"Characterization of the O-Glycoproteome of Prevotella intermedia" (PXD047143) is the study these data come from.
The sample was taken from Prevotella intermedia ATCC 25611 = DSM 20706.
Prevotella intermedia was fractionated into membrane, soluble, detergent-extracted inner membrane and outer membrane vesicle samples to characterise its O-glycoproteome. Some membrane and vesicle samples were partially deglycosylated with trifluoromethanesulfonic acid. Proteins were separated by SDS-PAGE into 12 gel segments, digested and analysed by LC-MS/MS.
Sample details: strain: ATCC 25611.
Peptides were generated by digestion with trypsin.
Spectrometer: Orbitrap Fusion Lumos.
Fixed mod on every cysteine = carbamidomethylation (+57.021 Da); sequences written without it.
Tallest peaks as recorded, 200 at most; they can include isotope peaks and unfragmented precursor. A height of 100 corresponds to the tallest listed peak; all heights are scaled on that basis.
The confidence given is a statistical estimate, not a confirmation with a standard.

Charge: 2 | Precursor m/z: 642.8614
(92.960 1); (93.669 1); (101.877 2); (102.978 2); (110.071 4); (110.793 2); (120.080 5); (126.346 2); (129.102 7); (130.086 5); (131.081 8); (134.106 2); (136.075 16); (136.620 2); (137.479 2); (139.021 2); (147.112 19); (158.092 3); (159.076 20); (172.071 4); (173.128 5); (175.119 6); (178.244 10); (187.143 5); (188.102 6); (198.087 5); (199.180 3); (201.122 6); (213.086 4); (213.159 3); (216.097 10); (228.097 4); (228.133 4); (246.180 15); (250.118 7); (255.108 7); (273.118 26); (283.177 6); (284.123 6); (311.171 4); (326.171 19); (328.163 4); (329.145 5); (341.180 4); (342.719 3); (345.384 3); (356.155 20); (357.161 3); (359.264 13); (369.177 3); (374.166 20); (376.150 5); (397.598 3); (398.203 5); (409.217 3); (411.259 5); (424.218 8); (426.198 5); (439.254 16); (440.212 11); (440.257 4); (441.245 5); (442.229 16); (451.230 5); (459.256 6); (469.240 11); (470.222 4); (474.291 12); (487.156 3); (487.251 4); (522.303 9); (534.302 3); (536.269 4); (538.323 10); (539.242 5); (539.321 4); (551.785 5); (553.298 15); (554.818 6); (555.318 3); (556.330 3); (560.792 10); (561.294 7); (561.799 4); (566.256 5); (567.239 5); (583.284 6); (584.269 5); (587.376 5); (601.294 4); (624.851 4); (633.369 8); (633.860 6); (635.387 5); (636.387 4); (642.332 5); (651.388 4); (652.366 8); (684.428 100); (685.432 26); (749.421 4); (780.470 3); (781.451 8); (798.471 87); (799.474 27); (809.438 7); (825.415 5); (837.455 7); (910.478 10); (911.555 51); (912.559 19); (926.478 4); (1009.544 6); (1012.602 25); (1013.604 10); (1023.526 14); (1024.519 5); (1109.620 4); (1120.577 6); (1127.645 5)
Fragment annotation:
147.11  y1 +K
246.18  y2 +V
359.26  y3 +I
474.29  y4 +D
587.38  y5 +L
684.43  y6 +P
342.72  y6^2+
798.47  y7 +N
911.56  y8 +L
1012.60  y9 +T
159.08  b2 +TG
273.12  b3 +N
374.17  b4 +T
487.25  b5 +L
601.29  b6 +N
129.10  y1-H2O
130.09  y1-NH3
781.45  y7-NH3
1109.62  y10-NH3
554.82  y10-H2O^2+
255.11  b3-H2O
356.16  b4-H2O
469.24  b5-H2O
470.22  b5-NH3
583.28  b6-H2O
584.27  b6-NH3
131.08  a2
459.26  a5
633.86  precursor-H2O^2+
172.07  int GN
188.10  int NT-CO
198.09  int NT-H2O
213.16  int IV
216.10  int NT
228.13  int LN
326.17  int PLD
439.25  int PLDI
440.21  int NPLD
538.32  int PLDIV
357.16  b4-H2O 13C
440.26  int PLDI 13C
555.32  y10-H2O^2+ 13C
685.43  y6 13C
799.47  y7 13C
912.56  y8 13C
1013.60  y9 13C
Candidate: TGNTLNPLDIVK
Chance of being right: 99%
PTMs: none | Calculated mass: 1283.7085 Da | Matched intensity: 64% | Cleavages seen: 10 of 11 | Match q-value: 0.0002 | Precursor neutral mass: 1283.708 Da | Cleavage: one end was not made by the enzyme | Residues whose order the peaks leave open: T1-G2